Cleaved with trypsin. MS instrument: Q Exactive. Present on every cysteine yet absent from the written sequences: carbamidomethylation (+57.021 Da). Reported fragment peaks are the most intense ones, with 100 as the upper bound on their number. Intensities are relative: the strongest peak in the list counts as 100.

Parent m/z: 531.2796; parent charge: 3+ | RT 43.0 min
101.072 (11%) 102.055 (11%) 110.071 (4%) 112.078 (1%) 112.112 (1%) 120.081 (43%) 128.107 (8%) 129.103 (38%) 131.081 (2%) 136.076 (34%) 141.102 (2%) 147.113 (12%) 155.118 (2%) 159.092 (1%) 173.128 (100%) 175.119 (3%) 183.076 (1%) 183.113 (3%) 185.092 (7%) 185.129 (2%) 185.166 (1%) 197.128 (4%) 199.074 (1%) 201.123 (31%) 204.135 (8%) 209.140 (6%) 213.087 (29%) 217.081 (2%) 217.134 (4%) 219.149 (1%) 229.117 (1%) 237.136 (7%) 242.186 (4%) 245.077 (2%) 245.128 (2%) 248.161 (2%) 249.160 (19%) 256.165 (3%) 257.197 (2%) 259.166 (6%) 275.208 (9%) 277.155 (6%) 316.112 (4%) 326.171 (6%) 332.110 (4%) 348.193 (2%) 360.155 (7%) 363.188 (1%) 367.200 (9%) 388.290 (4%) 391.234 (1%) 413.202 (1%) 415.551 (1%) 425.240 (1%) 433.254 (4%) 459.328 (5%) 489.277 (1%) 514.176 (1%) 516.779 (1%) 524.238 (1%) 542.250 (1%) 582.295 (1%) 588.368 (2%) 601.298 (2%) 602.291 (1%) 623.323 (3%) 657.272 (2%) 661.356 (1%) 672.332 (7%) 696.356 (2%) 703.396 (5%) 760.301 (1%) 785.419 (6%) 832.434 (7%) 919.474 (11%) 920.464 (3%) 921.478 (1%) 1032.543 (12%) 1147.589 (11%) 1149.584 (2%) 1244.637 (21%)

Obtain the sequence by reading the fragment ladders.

The neutral mass of the precursor (m/z 531.2796, 3+) is 1590.817 Da.

y ladder, starting at 19.018 for water plus a proton, read from the C-terminus:
y1 147.113: +128.095 = K
y2 275.208: +128.095 = K
y3 388.290: +113.082 = L/I
y4 459.328: +71.038 = A
y5 588.368: +129.040 = E
y6 703.396: +115.028 = D
y7 832.434: +129.038 = E
y8 919.474: +87.040 = S
y9 1032.543: +113.069 = L/I
y10 1147.589: +115.046 = D
y11 1244.637: +97.048 = P
Intact peptide (MH+) less the final y ion: 347.19 = a gap that this step does not resolve

The b series is read from the N-terminus and starts from a proton (1.007):
b2 201.123: +200.116 = a mass that would fit L/I + S, or T + V
b3 348.193: +147.070 = F

Partial sequence: [gap 200.116]FPDLSEDEALKK. Mass does not tell L from I, so L stands for either.

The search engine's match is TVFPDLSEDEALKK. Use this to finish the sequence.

200.116: TV, 200.116 by calculation
The whole peptide comes to 1590.814 Da, against 1590.817 measured.

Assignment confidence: 0.99
Assignments:
  102.055 immonium E
  120.081 immonium F
  129.103 y_1-H2O+
  147.113 y_1+
  173.128 a_2+
  183.113 b_2-H2O+
  185.092 internal PD-CO
  185.129 internal AL
  201.123 b_2+
  213.087 internal PD
  217.081 internal SE
  217.134 internal FP-CO
  229.117 internal DL
  242.186 internal LK
  245.077 internal ED
  245.128 internal FP
  257.197 y_2-H2O+
  275.208 y_2+
  316.112 internal DEA
  326.171 internal PDL
  332.110 internal SED
  348.193 b_3+
  360.155 internal FPD
  388.290 y_3+
  413.202 internal PDLS
  415.551 y_11+++
  459.328 y_4+
  516.779 y_9++
  542.250 b_5-H2O+
  588.368 y_5+
  657.272 internal PDLSED
  696.356 y_12++
  703.396 y_6+
  832.434 y_7+
  919.474 y_8+
  1032.543 y_9+
  1147.589 y_10+
  1244.637 y_11+
Probably mixed in: IYLAAYYGK (2+), giving y_2+ 204.135, b_2+ 277.155, y_3+ 367.200, y_5+ 601.298, y_6+ 672.332, y_7+ 785.419